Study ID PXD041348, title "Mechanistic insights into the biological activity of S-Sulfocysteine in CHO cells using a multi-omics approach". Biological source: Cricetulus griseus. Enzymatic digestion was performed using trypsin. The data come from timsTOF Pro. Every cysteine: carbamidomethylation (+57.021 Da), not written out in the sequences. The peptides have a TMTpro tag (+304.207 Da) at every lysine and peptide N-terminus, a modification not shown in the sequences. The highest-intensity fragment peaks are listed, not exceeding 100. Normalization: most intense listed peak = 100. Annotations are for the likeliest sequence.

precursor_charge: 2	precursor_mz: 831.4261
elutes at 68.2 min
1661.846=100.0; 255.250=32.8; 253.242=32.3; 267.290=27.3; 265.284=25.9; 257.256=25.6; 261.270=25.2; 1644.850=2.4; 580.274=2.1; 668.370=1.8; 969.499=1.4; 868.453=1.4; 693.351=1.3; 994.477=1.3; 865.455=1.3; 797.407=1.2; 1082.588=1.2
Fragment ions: [(580.27, "b2"), (693.35, "b3"), (868.45, "y4"), (969.50, "y5"), (1082.59, "y6"), (1661.85, "p")]
Sequences that fit:
- DCLTCQEK | 0.90
Chemical formula: C56[13C]14H118N14[15N]4O23S2 | Calculated mass: 1660.8410 Da | Precursor mass error: -2.0 ppm | Matched intensity: 38% | Cleavages seen: 3 of 7 | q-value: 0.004 | Precursor neutral mass: 1660.838 Da